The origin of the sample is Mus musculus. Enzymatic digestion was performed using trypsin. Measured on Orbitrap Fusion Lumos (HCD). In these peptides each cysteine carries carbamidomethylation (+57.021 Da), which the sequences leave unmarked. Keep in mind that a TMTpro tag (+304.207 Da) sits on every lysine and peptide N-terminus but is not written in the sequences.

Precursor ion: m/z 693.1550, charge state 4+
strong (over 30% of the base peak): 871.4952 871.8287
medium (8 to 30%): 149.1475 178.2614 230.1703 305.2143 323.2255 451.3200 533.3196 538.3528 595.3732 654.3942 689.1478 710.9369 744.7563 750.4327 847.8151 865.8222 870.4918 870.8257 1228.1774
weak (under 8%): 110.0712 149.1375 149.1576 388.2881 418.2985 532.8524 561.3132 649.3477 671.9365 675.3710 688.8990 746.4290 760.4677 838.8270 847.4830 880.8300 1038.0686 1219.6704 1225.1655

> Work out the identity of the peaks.
305.2143 [intact tag]; 418.2985 [b1+]; 451.3200 [y1+]; 532.8524 [b4++]; 538.3528 [y2+]; 561.3132 [y7++]; 654.3942 [b6++]; 675.3710 [y9++]; 688.8990 [parent-NH3++++]; 689.1478 [parent-NH3++++ isotope]; 710.9369 [b7++]; 744.7563 [b14+++]; 746.4290 [y14+++]; 750.4327 [y4+]; 760.4677 [b8++]

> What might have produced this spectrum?
IDKVNEIVETNRPDSK (confidence 0.99)

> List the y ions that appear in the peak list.
y1, y2, y4, y7, y9 and y14.